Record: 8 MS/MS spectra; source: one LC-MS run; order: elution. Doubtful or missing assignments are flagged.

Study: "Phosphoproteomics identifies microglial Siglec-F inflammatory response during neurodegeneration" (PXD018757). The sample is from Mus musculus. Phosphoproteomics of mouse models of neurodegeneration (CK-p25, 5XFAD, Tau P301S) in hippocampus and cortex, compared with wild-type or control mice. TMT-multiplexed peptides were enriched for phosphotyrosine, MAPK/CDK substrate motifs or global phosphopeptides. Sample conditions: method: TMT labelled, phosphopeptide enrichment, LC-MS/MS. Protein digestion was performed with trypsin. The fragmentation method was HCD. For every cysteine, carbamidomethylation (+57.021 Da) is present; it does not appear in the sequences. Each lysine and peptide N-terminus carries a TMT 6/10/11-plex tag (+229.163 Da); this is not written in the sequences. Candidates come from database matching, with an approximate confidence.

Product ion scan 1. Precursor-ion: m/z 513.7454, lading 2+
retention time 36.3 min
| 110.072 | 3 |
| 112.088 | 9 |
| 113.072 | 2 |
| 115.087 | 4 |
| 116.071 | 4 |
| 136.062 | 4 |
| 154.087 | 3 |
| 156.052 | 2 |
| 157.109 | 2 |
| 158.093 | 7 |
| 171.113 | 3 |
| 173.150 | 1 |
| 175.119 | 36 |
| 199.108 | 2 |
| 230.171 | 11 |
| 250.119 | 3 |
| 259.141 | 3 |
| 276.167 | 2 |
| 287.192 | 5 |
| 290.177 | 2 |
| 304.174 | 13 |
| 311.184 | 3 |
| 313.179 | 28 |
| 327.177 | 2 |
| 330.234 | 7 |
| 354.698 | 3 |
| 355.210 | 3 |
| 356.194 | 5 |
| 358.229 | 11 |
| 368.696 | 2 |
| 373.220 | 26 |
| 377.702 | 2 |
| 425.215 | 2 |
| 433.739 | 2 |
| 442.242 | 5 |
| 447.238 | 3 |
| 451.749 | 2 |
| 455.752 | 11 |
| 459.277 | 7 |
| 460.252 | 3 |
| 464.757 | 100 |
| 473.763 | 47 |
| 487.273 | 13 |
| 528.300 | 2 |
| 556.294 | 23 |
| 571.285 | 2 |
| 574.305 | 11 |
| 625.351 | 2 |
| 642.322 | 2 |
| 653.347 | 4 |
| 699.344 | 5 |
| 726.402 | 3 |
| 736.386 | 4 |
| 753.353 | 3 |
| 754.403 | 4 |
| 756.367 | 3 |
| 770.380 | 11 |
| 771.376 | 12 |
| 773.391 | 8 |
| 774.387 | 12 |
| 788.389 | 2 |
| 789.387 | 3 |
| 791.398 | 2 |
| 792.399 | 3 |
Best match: GAES[Phospho]PTR
Est. probability: 99%
Precursor mass error: +1.6 ppm | Protein: Sorting nexin-14 (Snx14, Q8BHY8) | Location: 498-504
Explained peaks:
112.088  R-17 immonium
157.109  y1-18
158.093  y1-17
171.113  int. PT-28
175.119  y1
199.108  int. PT
230.171  whole tag
259.141  y2-17
276.167  y2
287.192  b1
330.234  a2
355.210  y3-18
356.194  y3-17
358.229  b2
373.220  y3
442.242  y4-98
459.277  a3
464.757  p-98^2
487.273  b3
556.294  b4-98
571.285  y5-98
642.322  y6-98
653.347  b5-98

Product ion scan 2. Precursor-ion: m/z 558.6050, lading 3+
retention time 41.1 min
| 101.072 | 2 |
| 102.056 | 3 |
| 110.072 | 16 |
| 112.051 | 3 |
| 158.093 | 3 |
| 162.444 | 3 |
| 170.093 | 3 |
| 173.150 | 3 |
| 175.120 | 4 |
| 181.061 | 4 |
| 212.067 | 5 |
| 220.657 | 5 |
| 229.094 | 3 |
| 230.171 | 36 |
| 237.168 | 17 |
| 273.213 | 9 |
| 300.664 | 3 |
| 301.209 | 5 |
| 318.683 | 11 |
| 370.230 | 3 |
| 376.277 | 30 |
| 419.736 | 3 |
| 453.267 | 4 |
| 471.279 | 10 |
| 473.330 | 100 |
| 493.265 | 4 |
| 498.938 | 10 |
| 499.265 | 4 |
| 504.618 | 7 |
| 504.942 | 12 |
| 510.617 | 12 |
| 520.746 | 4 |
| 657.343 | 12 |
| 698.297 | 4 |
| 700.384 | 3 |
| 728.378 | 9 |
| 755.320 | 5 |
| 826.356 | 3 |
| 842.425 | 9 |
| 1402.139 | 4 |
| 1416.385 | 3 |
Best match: AS[Phospho]TEGANNM[Oxidation]PK
Est. probability: 75%
Runners-up: AST[Phospho]EGANNM[Oxidation]PK (prob. 25%)
Protein: Excitatory amino acid transporter 2 (Slc1a2, P43006) | Location: 2-12
Explained peaks, assuming the first:
102.056  E immonium
229.094  int. NN
230.171  whole tag
237.168  y2^2
273.213  a1
301.209  b1
370.230  b2-98
376.277  y1
471.279  b3-98
473.330  y2
657.343  b5-98
698.297  b4
728.378  b6-98
755.320  b5
826.356  b6
842.425  b7-98

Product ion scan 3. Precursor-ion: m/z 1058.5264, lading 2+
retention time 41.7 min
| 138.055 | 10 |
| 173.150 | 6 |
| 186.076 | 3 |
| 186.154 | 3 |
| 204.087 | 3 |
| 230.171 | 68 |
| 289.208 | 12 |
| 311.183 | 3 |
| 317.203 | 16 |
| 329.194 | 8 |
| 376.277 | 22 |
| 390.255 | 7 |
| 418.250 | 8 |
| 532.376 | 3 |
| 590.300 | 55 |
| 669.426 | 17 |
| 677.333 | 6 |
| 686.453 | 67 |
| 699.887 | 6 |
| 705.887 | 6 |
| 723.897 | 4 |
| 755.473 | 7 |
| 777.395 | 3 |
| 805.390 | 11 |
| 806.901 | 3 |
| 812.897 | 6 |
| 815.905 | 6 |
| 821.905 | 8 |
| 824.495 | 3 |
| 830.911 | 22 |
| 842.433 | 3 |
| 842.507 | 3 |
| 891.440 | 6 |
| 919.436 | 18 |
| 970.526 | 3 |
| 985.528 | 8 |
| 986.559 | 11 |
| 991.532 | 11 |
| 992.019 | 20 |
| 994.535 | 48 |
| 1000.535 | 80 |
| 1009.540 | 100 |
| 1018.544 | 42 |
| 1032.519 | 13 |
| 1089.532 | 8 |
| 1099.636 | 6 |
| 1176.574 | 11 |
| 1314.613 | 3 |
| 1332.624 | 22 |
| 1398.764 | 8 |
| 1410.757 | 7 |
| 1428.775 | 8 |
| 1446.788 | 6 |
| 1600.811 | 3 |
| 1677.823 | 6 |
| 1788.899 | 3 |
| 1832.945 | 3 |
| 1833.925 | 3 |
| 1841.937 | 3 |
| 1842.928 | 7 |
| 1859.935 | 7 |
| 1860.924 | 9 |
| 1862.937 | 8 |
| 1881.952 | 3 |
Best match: STGDSQNLGSSS[Phospho]PGRK
Est. probability: 98%
Precursor mass error: +0.9 ppm | Protein: Growth arrest-specific protein 7 (Gas7, Q60780) | Location: 97-112
Explained peaks:
230.171  whole tag
289.208  a1
311.183  int. PGR
317.203  b1
376.277  y1
390.255  a2
418.250  b2
532.376  y2
590.300  b4
669.426  y4-17
677.333  b5
686.453  y4
755.473  y5-98
777.395  a6
805.390  b6
821.905  b15-98^2
842.507  y6-98
891.440  a7
919.436  b7
986.559  y8-98
1009.540  p-98^2
1032.519  b8
1089.532  b9
1099.636  y9-98
1176.574  b10
1332.624  b12-98
1428.775  y12-98

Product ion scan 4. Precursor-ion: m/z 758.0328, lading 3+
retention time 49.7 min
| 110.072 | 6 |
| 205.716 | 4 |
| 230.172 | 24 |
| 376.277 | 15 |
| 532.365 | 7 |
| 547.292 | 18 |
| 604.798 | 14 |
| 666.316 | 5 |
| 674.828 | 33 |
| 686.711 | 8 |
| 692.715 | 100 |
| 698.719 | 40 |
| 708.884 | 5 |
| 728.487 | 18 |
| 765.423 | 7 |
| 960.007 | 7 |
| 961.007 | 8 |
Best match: STEPS[Phospho]HSRDAS[Phospho]PVGVK
Est. probability: 45%
Runners-up: STEPSHS[Phospho]RDAS[Phospho]PVGVK (prob. 40%); anything else (prob. 15%)
Protein: Voltage-dependent calcium channel gamma-2 subunit (Cacng2, O88602) | Location: 243-258
Explained peaks, assuming the first:
110.072  H immonium
230.172  whole tag
376.277  y1
532.365  y3
547.292  b3
604.798  b9-98^2
728.487  y5

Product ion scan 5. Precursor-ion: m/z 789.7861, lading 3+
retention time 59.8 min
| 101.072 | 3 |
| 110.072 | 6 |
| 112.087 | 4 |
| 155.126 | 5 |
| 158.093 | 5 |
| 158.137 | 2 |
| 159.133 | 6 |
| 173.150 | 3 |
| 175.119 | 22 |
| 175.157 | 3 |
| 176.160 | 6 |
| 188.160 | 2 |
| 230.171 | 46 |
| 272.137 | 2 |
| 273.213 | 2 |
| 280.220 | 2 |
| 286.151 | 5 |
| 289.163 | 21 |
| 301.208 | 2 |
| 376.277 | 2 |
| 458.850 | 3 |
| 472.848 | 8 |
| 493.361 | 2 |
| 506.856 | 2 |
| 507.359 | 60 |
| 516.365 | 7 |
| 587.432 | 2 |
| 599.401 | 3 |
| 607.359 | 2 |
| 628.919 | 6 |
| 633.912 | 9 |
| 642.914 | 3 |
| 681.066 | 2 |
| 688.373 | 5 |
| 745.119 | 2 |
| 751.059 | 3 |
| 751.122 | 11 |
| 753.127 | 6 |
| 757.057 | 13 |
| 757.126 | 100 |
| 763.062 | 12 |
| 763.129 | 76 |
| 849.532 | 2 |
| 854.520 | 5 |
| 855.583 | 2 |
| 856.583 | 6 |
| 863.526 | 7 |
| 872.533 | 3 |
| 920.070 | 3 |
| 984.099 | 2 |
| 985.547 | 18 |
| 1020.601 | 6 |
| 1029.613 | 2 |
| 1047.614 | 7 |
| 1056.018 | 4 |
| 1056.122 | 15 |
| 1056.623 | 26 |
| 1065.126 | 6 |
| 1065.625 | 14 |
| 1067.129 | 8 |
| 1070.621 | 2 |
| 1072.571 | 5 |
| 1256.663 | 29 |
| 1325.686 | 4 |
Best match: KKS[Phospho]PSSPSLGSLQQR
Est. probability: 98%
Precursor mass error: +3.1 ppm | Protein: CAP-Gly domain-containing linker protein 3 (Clip3, B9EHT4) | Location: 397-411
Explained peaks:
101.072  Q immonium
112.087  R-17 immonium
158.093  y1-17
175.119  y1
230.171  whole tag
286.151  y2-17
472.848  b2^2
507.359  b3-98^2
587.432  b1
599.401  b5-98^2
642.914  b6-98^2
688.373  y6
757.126  p-98^3
863.526  b11-98^2
920.070  b12-98^2
984.099  b13-98^2
985.547  y9
1072.571  y10
1256.663  y12
1325.686  y13-98

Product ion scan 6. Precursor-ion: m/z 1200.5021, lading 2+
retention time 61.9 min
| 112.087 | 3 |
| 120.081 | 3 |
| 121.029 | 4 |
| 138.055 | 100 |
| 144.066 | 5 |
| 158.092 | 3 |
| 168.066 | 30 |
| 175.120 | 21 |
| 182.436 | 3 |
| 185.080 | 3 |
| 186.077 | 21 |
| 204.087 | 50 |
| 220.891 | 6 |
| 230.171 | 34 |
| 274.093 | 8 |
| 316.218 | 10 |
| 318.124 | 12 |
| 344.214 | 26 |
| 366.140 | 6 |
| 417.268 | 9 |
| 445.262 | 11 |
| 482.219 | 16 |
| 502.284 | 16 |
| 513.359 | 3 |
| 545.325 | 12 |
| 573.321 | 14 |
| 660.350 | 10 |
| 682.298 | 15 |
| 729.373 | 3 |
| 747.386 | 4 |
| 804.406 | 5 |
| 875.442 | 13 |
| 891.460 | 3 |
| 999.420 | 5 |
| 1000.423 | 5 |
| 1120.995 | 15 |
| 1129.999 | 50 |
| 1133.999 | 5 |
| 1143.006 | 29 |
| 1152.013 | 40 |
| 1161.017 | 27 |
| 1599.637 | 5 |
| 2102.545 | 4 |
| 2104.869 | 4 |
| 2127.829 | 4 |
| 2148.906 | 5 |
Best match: NTGASSGATS[Phospho]EESTEAEFCR
Est. probability: 65%
Runners-up: NTGASSGAT[Phospho]SEESTEAEFCR (prob. 30%)
Protein: Stromal interaction molecule 1 (Stim1, P70302) | Location: 31-50
Explained peaks, assuming the first:
112.087  R-17 immonium
120.081  F immonium
158.092  y1-17
175.120  y1
230.171  whole tag
316.218  a1
318.124  y2-17
344.214  b1
417.268  a2
445.262  b2
482.219  y3
502.284  b3
545.325  a4
573.321  b4
660.350  b5
682.298  y5
729.373  b6-18
747.386  b6
804.406  b7
875.442  b8
999.420  y8
1000.423  y8+i

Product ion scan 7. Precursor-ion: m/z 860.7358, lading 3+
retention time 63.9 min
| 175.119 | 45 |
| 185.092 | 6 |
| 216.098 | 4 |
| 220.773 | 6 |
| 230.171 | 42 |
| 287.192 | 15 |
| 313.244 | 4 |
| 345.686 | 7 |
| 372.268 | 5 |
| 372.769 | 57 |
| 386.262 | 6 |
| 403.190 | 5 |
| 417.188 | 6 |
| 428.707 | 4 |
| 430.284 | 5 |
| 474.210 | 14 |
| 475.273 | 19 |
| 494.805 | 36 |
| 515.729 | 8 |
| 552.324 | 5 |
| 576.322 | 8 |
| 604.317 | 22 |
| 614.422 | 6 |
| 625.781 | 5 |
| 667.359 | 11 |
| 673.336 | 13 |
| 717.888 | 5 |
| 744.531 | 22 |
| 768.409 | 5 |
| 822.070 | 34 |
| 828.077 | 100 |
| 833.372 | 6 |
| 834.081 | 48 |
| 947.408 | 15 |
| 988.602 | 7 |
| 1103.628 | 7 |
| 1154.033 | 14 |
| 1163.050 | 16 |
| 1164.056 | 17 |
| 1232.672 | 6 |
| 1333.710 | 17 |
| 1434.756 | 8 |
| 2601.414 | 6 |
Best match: GSTES[Phospho]CNTTTEDEDLKVR
Est. probability: 99%
Precursor mass error: +1.1 ppm | Protein: Calcium/calmodulin-dependent protein kinase type II subunit gamma (Camk2g, Q923T9) | Location: 380-397
Explained peaks:
175.119  y1
216.098  int. NT
230.171  whole tag
287.192  b1
372.769  y4^2
430.284  y5^2
475.273  b3
494.805  y6^2
552.324  y7^2
576.322  a4
604.317  b4
614.422  y3-17
667.359  y9^2
673.336  b5-98
717.888  y10^2
744.531  y4
768.409  y11^2
828.077  p-98^3
833.372  b6-98
947.408  b7-98
988.602  y6
1103.628  y7
1232.672  y8
1333.710  y9
1434.756  y10

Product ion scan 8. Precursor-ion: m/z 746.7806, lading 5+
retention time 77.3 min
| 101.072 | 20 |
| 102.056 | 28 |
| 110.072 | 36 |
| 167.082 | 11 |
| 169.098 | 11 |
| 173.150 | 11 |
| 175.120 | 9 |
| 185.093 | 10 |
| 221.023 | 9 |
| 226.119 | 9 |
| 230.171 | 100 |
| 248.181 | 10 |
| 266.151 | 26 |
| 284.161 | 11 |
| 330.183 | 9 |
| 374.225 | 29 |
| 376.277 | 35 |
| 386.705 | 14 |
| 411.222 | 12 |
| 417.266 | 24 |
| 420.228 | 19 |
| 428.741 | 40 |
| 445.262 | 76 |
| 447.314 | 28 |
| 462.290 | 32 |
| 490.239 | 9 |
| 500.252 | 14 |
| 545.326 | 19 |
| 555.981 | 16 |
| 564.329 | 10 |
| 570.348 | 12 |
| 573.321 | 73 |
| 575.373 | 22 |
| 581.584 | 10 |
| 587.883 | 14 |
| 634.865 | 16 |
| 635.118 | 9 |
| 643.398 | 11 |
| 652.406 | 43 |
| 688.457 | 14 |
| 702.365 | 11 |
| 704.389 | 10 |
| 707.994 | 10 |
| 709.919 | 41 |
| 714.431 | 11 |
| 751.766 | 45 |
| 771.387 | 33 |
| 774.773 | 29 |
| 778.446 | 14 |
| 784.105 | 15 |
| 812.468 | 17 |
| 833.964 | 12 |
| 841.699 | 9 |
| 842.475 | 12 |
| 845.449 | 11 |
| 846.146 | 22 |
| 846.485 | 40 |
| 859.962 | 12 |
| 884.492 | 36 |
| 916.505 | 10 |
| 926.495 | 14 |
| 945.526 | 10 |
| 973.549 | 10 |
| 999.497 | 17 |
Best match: GSAQES[Phospho]LDTIS[Phospho]PKNQHDEKELQAK
Est. probability: 80%
Runners-up: GSAQES[Phospho]LDT[Phospho]ISPKNQHDEKELQAK (prob. 10%)
Protein: Microtubule-associated protein 2 (Map2, P20357) | Location: 598-621
Explained peaks, assuming the first:
101.072  Q immonium
102.056  E immonium
110.072  H immonium
230.171  whole tag
374.225  b2
376.277  y1
417.266  a3
445.262  b3
447.314  y2
545.326  a4
573.321  b4
575.373  y3
587.883  y6^2
643.398  y7-18^2
652.406  y7^2
688.457  y4
702.365  b5
709.919  y8^2
771.387  b6-98
778.446  y9^2
833.964  y10-17^2
842.475  y10^2
999.497  b8-98